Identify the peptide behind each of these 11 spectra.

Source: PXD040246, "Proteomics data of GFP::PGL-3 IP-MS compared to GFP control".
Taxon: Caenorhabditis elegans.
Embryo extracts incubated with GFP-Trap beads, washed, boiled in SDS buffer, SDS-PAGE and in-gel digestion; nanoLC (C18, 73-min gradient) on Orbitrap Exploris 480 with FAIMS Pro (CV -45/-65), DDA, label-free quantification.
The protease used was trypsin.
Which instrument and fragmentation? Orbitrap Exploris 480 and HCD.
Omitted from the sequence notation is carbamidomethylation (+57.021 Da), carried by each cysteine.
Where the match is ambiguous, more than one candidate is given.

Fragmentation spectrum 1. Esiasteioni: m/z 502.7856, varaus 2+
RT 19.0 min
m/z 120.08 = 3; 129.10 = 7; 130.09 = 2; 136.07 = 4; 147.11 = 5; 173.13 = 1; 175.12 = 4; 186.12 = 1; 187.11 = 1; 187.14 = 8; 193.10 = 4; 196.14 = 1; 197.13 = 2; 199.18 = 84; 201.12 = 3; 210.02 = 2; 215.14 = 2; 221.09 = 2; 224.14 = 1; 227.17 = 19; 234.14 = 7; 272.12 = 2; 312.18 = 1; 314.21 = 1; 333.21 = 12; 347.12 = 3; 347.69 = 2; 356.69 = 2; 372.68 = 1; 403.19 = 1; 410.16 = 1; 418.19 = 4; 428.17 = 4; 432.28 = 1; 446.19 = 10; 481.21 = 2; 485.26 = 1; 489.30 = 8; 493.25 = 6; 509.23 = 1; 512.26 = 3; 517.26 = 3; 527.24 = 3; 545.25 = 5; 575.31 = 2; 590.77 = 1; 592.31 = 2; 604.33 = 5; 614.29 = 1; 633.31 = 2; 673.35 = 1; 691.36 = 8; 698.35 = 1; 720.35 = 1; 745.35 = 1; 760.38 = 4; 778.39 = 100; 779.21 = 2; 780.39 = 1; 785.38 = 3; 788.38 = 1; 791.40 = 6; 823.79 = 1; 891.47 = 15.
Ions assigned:
147.11,y1 +K
234.14,y2 +S
333.21,y3 +V
432.28,y4 +V
489.30,y5 +G
604.33,y6 +D
691.36,y7 +S
778.39,y8 +S
891.47,y9 +I
227.17,b2 +II
314.21,b3 +S
129.10,y1-H2O
130.09,y1-NH3
673.35,y7-H2O
760.38,y8-H2O
199.18,a2
173.13,internal IS-CO
187.11,internal VS
201.12,internal IS
272.12,internal DGV
347.12,internal SSDG
Sequences that fit:
  IISSDGVVSK, 99%
PTMs: none
Bonds covered: 9 of 9
Measured neutral mass: 1003.557 Da

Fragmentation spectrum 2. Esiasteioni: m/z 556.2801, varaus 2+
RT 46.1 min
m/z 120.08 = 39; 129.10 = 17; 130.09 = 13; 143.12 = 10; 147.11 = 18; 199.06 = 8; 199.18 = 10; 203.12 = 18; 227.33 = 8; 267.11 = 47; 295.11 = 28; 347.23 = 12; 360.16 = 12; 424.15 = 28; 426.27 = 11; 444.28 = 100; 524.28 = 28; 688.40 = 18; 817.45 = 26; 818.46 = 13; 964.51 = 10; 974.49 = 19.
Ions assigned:
147.11,y1 +K
347.23,y3 +SL
444.28,y4 +P
688.40,y6 +MI
817.45,y7 +E
964.51,y8 +F
295.11,b2 +M(ox)F
424.15,b3 +E
129.10,y1-H2O
130.09,y1-NH3
426.27,y4-H2O
267.11,a2
524.28,p-CH4SO²⁺
120.08,imm. F
Sequences that fit:
  M(ox)FEMIPSLK, 99%
PTMs: oxidation on M1
Bonds covered: 6 of 8
Measured neutral mass: 1110.546 Da

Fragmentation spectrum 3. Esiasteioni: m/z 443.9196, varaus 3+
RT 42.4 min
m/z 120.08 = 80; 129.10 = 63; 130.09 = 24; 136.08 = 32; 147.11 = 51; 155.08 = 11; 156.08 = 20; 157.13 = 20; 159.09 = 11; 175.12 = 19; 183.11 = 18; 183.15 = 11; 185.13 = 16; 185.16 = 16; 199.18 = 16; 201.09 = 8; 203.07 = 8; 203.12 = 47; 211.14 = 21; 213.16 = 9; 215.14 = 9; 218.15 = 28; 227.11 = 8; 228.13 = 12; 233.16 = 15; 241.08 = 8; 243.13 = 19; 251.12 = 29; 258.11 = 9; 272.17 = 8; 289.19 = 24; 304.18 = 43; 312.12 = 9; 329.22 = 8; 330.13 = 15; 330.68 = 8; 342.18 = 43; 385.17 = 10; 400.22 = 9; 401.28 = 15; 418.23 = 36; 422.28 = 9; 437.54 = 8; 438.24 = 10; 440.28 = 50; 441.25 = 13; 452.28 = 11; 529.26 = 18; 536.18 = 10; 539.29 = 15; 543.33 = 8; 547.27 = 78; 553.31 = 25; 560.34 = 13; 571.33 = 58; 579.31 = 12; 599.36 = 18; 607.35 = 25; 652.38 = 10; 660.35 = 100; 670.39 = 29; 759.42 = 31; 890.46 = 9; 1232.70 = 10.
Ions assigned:
147.11,y1 +K
218.15,y2 +A
289.19,y3 +A
418.23,y4 +E
547.27,y5 +E
660.35,y6 +L
330.68,y6²⁺
759.42,y7 +V
890.46,y8 +M
440.28,b4
571.33,b5 +M
670.39,b6 +V
129.10,y1-H2O
130.09,y1-NH3
400.22,y4-H2O
529.26,y5-H2O
422.28,b4-H2O
553.31,b5-H2O
652.38,b6-H2O
543.33,a5
438.24,p-NH3³⁺
183.15,internal PL-CO
185.16,internal VL-CO
201.09,internal EA
211.14,internal PL
213.16,internal VL
243.13,internal LE
312.12,internal EEA-H2O
330.13,internal EEA
342.18,internal PLM
441.25,internal PLMV
Sequences that fit:
  KTPLMVLEEAAK, 99%
PTMs: none
Bonds covered: 8 of 11
Source protein: DRBM domain-containing protein (rde-4, G5EBF5)
Organism: Caenorhabditis elegans
Measured neutral mass: 1328.737 Da

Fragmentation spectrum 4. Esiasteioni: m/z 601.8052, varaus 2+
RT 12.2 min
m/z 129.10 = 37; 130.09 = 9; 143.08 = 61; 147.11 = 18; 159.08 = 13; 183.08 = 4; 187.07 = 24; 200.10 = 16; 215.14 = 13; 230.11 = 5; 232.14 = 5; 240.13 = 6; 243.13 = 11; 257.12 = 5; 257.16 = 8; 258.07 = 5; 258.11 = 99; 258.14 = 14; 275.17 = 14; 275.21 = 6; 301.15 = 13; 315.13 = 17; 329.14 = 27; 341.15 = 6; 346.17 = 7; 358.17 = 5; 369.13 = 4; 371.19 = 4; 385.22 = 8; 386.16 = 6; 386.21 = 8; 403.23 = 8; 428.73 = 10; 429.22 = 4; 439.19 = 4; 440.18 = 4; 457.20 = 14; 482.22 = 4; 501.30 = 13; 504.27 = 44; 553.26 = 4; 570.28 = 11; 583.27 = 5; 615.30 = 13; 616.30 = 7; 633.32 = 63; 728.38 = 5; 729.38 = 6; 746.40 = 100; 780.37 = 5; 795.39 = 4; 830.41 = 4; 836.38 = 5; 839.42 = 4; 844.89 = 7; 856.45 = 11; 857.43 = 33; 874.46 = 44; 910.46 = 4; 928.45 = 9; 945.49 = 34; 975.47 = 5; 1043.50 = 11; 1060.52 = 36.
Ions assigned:
147.11,y1 +K
275.17,y2 +Q
403.23,y3 +Q
504.27,y4 +T
633.32,y5 +E
746.40,y6 +L
874.46,y7 +Q
945.49,y8 +A
1060.52,y9 +D
143.08,b2 +AA
258.11,b3 +D
329.14,b4 +A
457.20,b5 +Q
570.28,b6 +L
129.10,y1-H2O
130.09,y1-NH3
257.16,y2-H2O
258.14,y2-NH3
385.22,y3-H2O
615.30,y5-H2O
729.38,y6-NH3
856.45,y7-H2O
857.43,y7-NH3
428.73,y7-H2O²⁺
429.22,y7-NH3²⁺
1043.50,y9-NH3
439.19,b5-H2O
440.18,b5-NH3
553.26,b6-NH3
230.11,a3
301.15,a4
159.08,internal AD-CO
187.07,internal AD
200.10,internal AQ
215.14,internal LE-CO
243.13,internal LE
257.12,internal QQ
315.13,internal DAQ
358.17,internal TQQ
371.19,internal QLE
Sequences that fit:
  AADAQLETQQK, 99%
PTMs: none
Bonds covered: 9 of 10
Source protein: Rho GTPase-activating protein 26 (CELE_T04C9.1, H2KZV6)
Organism: Caenorhabditis elegans
Measured neutral mass: 1201.596 Da

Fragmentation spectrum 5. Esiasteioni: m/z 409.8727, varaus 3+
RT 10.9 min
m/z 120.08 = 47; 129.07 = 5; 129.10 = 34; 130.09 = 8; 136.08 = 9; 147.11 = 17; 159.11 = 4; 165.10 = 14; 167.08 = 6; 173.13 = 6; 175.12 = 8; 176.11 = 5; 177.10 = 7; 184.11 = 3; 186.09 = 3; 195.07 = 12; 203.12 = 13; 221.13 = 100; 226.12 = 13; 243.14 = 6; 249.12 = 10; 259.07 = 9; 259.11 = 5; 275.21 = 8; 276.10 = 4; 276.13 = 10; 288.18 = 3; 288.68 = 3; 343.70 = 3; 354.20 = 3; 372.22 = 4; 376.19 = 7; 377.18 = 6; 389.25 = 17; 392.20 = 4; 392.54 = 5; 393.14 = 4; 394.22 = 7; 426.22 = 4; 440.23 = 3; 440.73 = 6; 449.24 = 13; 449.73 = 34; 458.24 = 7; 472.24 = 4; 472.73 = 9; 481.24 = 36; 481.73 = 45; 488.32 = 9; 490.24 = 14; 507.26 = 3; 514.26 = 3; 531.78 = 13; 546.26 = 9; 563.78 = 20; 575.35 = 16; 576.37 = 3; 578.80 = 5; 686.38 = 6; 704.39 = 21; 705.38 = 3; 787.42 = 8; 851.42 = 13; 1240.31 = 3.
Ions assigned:
147.11,y1 +K
275.21,y2 +K
389.25,y3 +N
488.32,y4 +V
575.35,y5 +S
288.18,y5²⁺
704.39,y6 +E
851.42,y7 +M(ox)
426.22,y7²⁺
490.24,y8²⁺ +Q
563.78,y9²⁺ +F
376.19,y9³⁺
249.12,b2 +TF
377.18,b3 +Q
129.10,y1-H2O
130.09,y1-NH3
372.22,y3-NH3
686.38,y6-H2O
343.70,y6-H2O²⁺
394.22,y7-CH4SO²⁺
458.24,y8-CH4SO²⁺
481.24,y8-H2O²⁺
481.73,y8-NH3²⁺
221.13,a2
243.14,internal NK
276.10,internal QM(ox)
276.13,internal FQ
120.08,imm. F
Sequences that fit:
  TFQM(ox)ESVNKK, 99%
PTMs: oxidation on M4
Bonds covered: 9 of 9
Source protein: A-to-I RNA editing regulator adr-1 (adr-1, Q9U3D6)
Organism: Caenorhabditis elegans
Measured neutral mass: 1226.596 Da

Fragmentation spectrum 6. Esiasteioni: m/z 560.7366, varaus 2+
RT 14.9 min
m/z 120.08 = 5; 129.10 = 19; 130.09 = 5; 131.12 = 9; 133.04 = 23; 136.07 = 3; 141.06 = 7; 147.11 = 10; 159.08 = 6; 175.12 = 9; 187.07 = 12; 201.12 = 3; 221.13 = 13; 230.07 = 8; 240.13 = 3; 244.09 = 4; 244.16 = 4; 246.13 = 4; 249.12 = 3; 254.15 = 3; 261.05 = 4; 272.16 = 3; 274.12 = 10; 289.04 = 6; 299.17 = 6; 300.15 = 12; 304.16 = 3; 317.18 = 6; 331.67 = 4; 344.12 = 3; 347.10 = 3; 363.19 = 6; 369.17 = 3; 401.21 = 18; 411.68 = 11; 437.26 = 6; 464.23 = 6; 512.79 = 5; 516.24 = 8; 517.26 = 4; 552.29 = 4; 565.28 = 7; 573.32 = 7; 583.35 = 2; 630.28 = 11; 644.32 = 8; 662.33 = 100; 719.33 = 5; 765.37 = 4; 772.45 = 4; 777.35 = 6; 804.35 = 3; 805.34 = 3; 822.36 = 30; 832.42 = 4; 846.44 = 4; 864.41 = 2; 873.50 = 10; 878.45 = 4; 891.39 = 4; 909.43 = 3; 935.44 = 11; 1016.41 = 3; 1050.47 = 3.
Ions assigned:
175.12,y1 +R
304.16,y2 +E
401.21,y3 +P
516.24,y4 +D
630.28,y5 +N
777.35,y6 +F
891.39,y7 +N
230.07,b2 +DN
344.12,b3 +N
120.08,imm. F
Sequences that fit:
  DNNFNDPER, 90%
PTMs: none
Bonds covered: 7 of 8
Source protein: Kinetochore-associated protein rod-1 (rod-1, Q20849)
Organism: Caenorhabditis elegans
Measured neutral mass: 1119.459 Da

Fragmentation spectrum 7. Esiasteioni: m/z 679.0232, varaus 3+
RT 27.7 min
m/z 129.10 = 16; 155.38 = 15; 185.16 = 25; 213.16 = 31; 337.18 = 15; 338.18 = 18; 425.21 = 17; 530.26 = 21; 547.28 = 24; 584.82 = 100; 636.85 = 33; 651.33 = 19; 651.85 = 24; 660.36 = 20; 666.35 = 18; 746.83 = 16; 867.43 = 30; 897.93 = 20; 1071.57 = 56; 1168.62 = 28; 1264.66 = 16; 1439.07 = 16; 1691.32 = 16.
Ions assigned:
547.28,y5
660.36,y6 +I
1071.57,y10
1168.62,y11 +P
584.82,y11²⁺
338.18,b3 +HVT
666.35,b6 +ITN
867.43,b8 +NS
425.21,b8-H2O²⁺
185.16,internal VI-CO
213.16,internal VI
Sequences that fit:
  HVTITNNSPPSQVITSSPR, 90%
PTMs: none
Bonds covered: 6 of 18
Source protein: Rho-GAP domain-containing protein (rga-4, A0A0K3AW57)
Organism: Caenorhabditis elegans
Measured neutral mass: 2034.048 Da

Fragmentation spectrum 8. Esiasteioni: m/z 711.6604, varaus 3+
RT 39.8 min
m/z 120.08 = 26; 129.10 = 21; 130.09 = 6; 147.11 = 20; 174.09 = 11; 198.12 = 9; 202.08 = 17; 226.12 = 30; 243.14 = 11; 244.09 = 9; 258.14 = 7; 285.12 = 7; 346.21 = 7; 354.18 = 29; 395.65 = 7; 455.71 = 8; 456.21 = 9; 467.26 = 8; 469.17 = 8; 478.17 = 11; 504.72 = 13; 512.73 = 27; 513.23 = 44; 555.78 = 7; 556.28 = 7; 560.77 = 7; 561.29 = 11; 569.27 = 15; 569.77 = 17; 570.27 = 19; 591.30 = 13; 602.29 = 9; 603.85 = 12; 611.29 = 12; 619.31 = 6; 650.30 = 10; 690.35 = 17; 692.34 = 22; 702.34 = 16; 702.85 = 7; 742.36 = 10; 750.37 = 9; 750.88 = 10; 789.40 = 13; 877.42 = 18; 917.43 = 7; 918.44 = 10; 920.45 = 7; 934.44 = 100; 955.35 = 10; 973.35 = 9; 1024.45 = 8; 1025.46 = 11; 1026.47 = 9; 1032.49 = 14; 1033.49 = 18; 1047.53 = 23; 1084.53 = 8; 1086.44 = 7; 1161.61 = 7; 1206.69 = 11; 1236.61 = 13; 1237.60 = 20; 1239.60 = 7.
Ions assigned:
147.11,y1 +K
591.30,y5
692.34,y6 +T
877.42,y8 +GQ
934.44,y9 +G
1047.53,y10 +L
202.08,b2 +NS
973.35,b9
1086.44,b10 +L
129.10,y1-H2O
130.09,y1-NH3
285.12,b3-H2O
955.35,b9-H2O
174.09,a2
120.08,imm. F
Sequences that fit:
  NSTFDSSSM(ox)LLGGQTSDELK, 90%
PTMs: oxidation on M9
Bonds covered: 8 of 19
Source protein: Spindle-defective protein 5 (spd-5, P91349)
Organism: Caenorhabditis elegans
Measured neutral mass: 2131.959 Da

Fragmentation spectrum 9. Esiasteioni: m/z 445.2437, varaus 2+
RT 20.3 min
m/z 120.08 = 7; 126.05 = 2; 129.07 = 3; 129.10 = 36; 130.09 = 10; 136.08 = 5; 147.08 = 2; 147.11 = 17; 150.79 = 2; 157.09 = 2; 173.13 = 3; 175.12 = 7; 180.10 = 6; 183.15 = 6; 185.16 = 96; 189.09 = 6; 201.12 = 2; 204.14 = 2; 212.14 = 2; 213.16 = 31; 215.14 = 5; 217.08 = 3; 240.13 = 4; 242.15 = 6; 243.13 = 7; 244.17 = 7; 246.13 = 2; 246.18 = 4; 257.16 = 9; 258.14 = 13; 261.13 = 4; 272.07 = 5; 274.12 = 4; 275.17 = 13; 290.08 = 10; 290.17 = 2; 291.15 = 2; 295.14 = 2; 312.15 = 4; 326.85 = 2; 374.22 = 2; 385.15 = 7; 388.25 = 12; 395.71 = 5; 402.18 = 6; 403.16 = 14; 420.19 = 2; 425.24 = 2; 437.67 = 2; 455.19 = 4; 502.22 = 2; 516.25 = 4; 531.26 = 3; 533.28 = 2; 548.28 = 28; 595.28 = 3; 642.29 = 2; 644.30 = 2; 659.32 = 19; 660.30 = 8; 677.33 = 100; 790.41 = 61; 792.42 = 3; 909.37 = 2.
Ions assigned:
147.11,y1 +K
275.17,y2 +Q
388.25,y3 +L
548.28,y4 +C
677.33,y5 +E
790.41,y6 +L
395.71,y6²⁺
213.16,b2 +VL
129.10,y1-H2O
130.09,y1-NH3
257.16,y2-H2O
258.14,y2-NH3
531.26,y4-NH3
659.32,y5-H2O
660.30,y5-NH3
185.16,a2
215.14,internal LE-CO
242.15,internal LQ
243.13,internal LE
246.13,internal CL-CO
272.07,internal EC-H2O
274.12,internal CL
290.08,internal EC
385.15,internal LEC-H2O
402.18,internal CLQ
403.16,internal LEC
516.25,internal LECL
Sequences that fit:
  VLECLQK, 99%
PTMs: only the fixed ones
Bonds covered: 6 of 6
Source protein: RNA helicase (sacy-1, Q9N5K1)
Organism: Caenorhabditis elegans
Measured neutral mass: 888.473 Da

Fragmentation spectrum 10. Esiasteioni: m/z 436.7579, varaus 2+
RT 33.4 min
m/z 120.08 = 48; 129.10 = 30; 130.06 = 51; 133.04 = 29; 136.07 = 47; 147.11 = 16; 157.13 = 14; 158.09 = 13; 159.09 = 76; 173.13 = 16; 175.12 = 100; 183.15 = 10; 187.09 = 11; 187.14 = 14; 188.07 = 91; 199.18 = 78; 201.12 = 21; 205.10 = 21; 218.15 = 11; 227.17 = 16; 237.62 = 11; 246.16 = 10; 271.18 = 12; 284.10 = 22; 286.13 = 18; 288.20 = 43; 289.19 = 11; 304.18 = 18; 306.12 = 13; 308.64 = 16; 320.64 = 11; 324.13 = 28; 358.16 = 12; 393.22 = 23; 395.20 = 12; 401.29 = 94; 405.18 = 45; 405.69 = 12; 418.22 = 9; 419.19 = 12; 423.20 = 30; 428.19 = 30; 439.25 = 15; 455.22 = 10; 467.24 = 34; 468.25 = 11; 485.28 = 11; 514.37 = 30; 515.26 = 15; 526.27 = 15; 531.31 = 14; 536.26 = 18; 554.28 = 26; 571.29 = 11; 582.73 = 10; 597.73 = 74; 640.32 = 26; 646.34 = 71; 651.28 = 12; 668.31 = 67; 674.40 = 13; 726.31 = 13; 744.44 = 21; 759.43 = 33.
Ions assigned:
147.11,y1 +K
218.15,y2 +A
289.19,y3 +A
418.22,y4 +E
531.31,y5 +L
646.34,y6 +D
759.43,y7 +L
227.17,b2 +LL
129.10,y1-H2O
201.12,y2-NH3
271.18,y3-H2O
199.18,a2
Sequences that fit:
  LLDLEAAK, 99%
PTMs: none
Bonds covered: 7 of 7
Source protein: BTAF (TBP-associated factor) homolog (btf-1, G5EF07)
Organism: Caenorhabditis elegans
Measured neutral mass: 871.501 Da

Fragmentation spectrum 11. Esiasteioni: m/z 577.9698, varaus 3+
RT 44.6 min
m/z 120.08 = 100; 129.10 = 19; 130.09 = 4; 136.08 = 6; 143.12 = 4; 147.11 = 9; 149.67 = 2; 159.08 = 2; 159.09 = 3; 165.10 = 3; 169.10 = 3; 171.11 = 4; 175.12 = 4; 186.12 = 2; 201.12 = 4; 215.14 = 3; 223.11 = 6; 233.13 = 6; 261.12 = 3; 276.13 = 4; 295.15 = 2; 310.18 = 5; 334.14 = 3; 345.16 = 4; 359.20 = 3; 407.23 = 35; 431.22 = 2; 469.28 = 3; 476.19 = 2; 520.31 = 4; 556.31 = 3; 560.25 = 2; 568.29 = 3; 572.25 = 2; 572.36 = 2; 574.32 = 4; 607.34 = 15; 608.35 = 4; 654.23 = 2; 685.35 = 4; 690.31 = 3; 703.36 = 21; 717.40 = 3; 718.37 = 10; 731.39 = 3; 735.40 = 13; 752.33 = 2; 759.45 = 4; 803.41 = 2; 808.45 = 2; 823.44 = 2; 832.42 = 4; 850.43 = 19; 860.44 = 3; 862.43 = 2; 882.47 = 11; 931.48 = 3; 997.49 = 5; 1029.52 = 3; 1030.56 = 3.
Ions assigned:
147.11,y1 +K
310.18,y2 +Y
407.23,y3 +P
520.31,y4 +L
607.34,y5 +S
735.40,y6 +Q
882.47,y7 +F
1029.52,y8 +F
574.32,b6
703.36,b7 +E
850.43,b8 +F
997.49,b9 +F
129.10,y1-H2O
130.09,y1-NH3
717.40,y6-H2O
718.37,y6-NH3
359.20,y6-H2O²⁺
469.28,b5-H2O
556.31,b6-H2O
685.35,b7-H2O
832.42,b8-H2O
159.08,internal SA
201.12,internal SL
233.13,internal PY-CO
261.12,internal PY
276.13,internal FQ
295.15,internal FF
120.08,imm. F
136.08,imm. Y
Sequences that fit:
  KVSATSEFFQSLPYK, 99%
PTMs: none
Bonds covered: 9 of 14
Source protein: Serine hydroxymethyltransferase (mel-32, P50432)
Organism: Caenorhabditis elegans
Measured neutral mass: 1730.888 Da